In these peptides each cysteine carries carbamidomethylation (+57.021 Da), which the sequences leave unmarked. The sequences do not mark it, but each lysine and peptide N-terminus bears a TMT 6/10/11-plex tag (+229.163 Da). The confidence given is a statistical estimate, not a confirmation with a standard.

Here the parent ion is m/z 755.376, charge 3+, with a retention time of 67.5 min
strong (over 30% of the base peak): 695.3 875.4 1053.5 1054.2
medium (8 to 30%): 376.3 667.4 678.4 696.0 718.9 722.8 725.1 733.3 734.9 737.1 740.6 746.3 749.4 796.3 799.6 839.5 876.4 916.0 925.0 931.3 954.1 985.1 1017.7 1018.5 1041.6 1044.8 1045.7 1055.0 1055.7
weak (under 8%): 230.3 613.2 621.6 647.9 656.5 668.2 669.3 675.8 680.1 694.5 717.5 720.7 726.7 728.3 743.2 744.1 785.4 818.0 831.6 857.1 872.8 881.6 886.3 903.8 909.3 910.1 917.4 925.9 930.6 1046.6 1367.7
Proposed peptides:
1) WSQEDMLTLLECMK with a sodium ion in place of a proton (+21.982 Da); the site is not settled: 0.90
Source protein: Nucleolar transcription factor 1 (UBTF, P17480)
Location: 22-35
Peak assignments:
| m/z | ion |
|---|---|
| 376.3 | y1 |
| 667.4 | y3 |
| 668.2 | y3 iso1 |
| 695.3 | y9^2 |
| 749.4 | precursor-18^3 |
| 799.6 | b11^2 |
| 875.4 | b5 |
| 876.4 | b5 iso1 |
| 881.6 | y12^2 |
| 916.0 | y13-18^2 |
| 925.0 | y13^2 |
| 931.3 | y5 |

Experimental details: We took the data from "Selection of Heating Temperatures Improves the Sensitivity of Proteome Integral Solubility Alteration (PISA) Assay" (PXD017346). Taxon: Homo sapiens. Conditions of this sample: material: cell line lysate. The protease used was trypsin. Spectra from Orbitrap Fusion, fragmentation method CID. Expect fragment mass errors of up to 0.5 m/z.